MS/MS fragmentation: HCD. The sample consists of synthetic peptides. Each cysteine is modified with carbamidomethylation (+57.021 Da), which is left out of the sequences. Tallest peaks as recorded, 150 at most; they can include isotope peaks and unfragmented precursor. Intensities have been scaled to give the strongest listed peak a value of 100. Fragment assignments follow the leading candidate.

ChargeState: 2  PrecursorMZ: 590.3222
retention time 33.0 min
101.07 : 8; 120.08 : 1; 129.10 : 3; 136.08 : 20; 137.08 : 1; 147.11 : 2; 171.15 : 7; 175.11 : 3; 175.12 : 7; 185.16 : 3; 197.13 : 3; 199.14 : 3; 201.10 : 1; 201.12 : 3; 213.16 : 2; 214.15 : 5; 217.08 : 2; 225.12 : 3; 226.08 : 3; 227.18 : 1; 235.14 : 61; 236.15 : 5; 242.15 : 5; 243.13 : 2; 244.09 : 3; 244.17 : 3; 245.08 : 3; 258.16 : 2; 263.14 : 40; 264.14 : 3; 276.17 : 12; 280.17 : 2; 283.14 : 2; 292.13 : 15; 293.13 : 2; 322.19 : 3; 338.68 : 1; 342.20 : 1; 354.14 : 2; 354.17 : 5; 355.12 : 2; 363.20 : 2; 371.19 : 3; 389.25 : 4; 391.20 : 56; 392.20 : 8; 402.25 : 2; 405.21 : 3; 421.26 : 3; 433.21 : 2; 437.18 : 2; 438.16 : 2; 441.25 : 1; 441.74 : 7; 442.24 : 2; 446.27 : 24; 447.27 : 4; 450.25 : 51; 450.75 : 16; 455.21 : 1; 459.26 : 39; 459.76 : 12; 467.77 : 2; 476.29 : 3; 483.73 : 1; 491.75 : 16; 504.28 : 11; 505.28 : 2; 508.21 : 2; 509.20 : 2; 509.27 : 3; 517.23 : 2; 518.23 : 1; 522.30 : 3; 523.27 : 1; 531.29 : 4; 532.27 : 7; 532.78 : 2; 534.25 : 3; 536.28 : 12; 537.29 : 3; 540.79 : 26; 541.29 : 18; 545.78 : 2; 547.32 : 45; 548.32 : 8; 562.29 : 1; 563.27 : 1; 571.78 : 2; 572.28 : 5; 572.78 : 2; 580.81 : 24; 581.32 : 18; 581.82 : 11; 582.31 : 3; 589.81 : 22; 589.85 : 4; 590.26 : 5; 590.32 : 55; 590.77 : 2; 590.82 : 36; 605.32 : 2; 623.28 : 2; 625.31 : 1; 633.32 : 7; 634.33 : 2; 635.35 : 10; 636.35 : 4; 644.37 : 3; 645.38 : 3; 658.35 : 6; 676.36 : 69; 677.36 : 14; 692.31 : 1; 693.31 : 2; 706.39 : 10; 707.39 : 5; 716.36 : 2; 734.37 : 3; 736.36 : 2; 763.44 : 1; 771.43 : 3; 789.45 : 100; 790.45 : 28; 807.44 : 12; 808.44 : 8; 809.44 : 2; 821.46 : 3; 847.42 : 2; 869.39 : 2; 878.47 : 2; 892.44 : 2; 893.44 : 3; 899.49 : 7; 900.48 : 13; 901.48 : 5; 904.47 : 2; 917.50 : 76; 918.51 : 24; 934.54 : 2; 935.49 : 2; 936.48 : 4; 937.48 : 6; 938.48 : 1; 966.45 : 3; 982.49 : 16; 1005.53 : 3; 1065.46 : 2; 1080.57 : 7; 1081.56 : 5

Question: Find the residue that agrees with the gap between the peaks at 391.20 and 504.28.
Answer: It works out to 113.08, which fits leucine or isoleucine (L/I) (residue mass 113.08).

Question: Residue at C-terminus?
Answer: R (arginine).

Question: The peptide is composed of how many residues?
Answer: Residues: 10.

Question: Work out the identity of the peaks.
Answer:
m/z 175.12: y(1) +R
m/z 276.17: y(2) +T
m/z 389.25: y(3) +L
m/z 446.27: y(4) +G
m/z 547.32: y(5) +T
m/z 676.36: y(6) +E
m/z 338.68: y(6)^2+
m/z 789.45: y(7) +L
m/z 917.50: y(8) +Q
m/z 459.26: y(8)^2+
m/z 1080.57: y(9) +Y
m/z 540.79: y(9)^2+
m/z 263.14: b(2) +VY
m/z 391.20: b(3) +Q
m/z 504.28: b(4) +L
m/z 633.32: b(5) +E
m/z 734.37: b(6) +T
m/z 904.47: b(8) +GL
m/z 1005.53: b(9) +T
m/z 658.35: y(6)-18
m/z 771.43: y(7)-18
m/z 899.49: y(8)-18
m/z 900.48: y(8)-17
m/z 450.25: y(8)-18^2+
m/z 532.27: y(9)-17^2+
m/z 716.36: b(6)-18
m/z 235.14: a(2)
m/z 363.20: a(3)
m/z 476.29: a(4)
m/z 590.32: prec^2+
m/z 214.15: int QL-28
m/z 225.12: int LE-18
m/z 242.15: int QL
m/z 243.13: int LE
m/z 292.13: int YQ
m/z 371.19: int QLE
m/z 405.21: int YQL
m/z 534.25: int YQLE
m/z 101.07: imm(Q)
m/z 136.08: imm(Y)
m/z 137.08: imm(Y) isotope
m/z 236.15: a(2) isotope
m/z 264.14: b(2) isotope
m/z 293.13: int YQ isotope
m/z 392.20: b(3) isotope
m/z 447.27: y(4) isotope
m/z 450.75: y(8)-18^2+ isotope
m/z 459.76: y(8)^2+ isotope
m/z 505.28: b(4) isotope
m/z 532.78: y(9)-17^2+ isotope
m/z 541.29: y(9)^2+ isotope
m/z 548.32: y(5) isotope
m/z 590.82: prec^2+ isotope
m/z 634.33: b(5) isotope
m/z 677.36: y(6) isotope
m/z 790.45: y(7) isotope
m/z 901.48: y(8)-17 isotope
m/z 918.51: y(8) isotope
m/z 1081.56: y(9) isotope

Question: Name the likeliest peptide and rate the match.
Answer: VYQLETGLTR (almost certain, 99%)

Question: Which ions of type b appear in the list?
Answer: b2, b3, b4, b5, b6, b8 and b9.

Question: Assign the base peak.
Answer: Ion: y(7). m/z: 789.45. Corresponds to the last 7 residues (LETGLTR), charge 1+.